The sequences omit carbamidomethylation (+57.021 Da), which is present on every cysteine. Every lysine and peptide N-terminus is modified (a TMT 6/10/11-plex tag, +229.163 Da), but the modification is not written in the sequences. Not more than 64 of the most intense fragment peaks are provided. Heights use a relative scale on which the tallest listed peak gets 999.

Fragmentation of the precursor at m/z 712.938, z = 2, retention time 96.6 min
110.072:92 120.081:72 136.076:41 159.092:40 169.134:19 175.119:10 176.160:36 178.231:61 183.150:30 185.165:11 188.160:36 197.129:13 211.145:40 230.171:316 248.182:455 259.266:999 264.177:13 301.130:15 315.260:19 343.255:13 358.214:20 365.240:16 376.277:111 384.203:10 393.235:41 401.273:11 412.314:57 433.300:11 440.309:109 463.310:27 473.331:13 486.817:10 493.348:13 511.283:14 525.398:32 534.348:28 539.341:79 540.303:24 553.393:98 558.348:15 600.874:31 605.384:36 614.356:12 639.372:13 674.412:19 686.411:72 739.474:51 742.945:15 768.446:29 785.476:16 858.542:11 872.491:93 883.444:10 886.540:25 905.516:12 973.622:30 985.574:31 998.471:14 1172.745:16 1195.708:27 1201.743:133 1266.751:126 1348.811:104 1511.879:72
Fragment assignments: 120.081 [imm. F], 136.076 [imm. Y], 159.092 [imm. W], 230.171 [whole tag], 376.277 [y1], 412.314 [a2], 440.309 [b2], 525.398 [a3], 539.341 [y2], 553.393 [b3], 686.411 [y3], 739.474 [b4], 858.542 [a5], 872.491 [y4], 886.540 [b5], 985.574 [y5]
Proposed peptide: PLIWFYK
Conf.: confident, 98%
Alternative assignments: n/a
Modified residues: only the fixed ones
Stretches of unproven order: P1-L2

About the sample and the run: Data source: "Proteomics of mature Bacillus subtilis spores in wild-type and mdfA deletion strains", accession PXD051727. The specimen is from Bacillus subtilis PY79. The sample: strain: PY79; material: mature spores; extract: high pH reversed-phase peptide fraction; fraction: 8. The proteins underwent trypsin digestion. Spectrometer: Orbitrap Fusion.